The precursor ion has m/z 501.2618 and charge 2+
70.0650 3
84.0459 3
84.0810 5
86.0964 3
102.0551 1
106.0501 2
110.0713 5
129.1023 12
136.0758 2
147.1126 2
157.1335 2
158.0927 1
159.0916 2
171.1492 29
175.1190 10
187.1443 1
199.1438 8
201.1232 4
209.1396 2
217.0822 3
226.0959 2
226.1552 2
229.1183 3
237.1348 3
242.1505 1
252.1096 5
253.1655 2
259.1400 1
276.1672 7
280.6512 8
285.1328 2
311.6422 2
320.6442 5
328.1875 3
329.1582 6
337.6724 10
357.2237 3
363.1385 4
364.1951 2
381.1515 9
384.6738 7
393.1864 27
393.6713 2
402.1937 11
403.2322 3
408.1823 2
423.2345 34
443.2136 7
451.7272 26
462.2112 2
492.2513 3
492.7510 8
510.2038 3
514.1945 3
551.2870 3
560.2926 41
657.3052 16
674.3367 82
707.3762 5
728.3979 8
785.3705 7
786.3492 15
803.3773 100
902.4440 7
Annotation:
175.12	y1+
276.17	y2+
423.23	y3+
560.29	y4+
280.65	y4++
674.34	y5+
337.67	y5++
803.38	y6+
402.19	y6++
902.44	y7+
451.73	y7++
199.14	b2+
328.19	b3+
158.09	y1-NH3+
259.14	y2-NH3+
657.31	y5-NH3+
329.16	y5-NH3++
785.37	y6-H2O+
786.35	y6-NH3+
393.19	y6-H2O++
443.21	y7-NH3++
171.15	a2+
492.25	parent-H2O++
492.75	parent-NH3++
201.12	internal VE-CO
229.12	internal VE
252.11	internal NH
285.13	internal HF
363.14	internal ENH-H2O
381.15	internal ENH
102.06	E immonium
110.07	H immonium
Candidate: VVENHFTR (prob. 99%)
Monoisotopic mass: 1000.5090 Da
Matched intensity: 83%
Bonds covered: 7 of 7
Termini: one end was not made by the enzyme

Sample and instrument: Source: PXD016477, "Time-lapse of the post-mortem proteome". Sample source (organism): Mus musculus. Sample details: strain: CBB6F1; material: mandible (dentary); genotype: wild type; treatment: post-mortem at 21 °C; time: 24 h post-mortem. Proteins were subjected to digestion with trypsin. Data acquired on Q Exactive.